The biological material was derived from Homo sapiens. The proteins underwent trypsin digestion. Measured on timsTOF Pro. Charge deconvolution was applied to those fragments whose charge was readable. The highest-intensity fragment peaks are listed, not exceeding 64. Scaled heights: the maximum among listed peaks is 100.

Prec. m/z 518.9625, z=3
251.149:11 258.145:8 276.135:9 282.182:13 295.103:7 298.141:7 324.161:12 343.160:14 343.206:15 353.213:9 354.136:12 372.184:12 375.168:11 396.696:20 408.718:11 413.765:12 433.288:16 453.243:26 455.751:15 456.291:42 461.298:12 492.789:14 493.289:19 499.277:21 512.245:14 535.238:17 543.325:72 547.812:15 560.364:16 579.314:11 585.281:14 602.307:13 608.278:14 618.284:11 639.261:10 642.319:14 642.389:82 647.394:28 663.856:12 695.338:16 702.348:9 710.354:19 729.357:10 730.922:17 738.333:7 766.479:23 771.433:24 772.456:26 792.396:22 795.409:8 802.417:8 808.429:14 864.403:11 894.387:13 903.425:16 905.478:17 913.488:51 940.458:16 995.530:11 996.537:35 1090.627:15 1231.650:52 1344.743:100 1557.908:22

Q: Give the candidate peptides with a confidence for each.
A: PILHVSHEVSIAPR (very high, 99%)

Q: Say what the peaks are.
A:
| m/z | ion |
|---|---|
| 251.149 | int LH |
| 282.182 | int IAP |
| 343.206 | y3+ |
| 456.291 | y4+ |
| 543.325 | y5+ |
| 547.812 | y10++ |
| 560.364 | b5+ |
| 642.389 | y6+ |
| 647.394 | b6+ |
| 663.856 | y12-H2O++ |
| 771.433 | y7+ |
| 913.488 | b8+ |
| 995.530 | y9+ |
| 1231.650 | y11+ |
| 1344.743 | y12+ |

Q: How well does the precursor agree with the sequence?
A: Against the calculated m/z of 518.9632, the error is -1.4 ppm.

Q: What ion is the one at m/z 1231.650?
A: The signal at m/z 1231.650 is annotated y11+: the last 11 residues (HVSHEVSIAPR), charge 1+.

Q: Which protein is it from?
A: Integrin alpha-7 (ITGA7, Q13683), residues 517 to 530.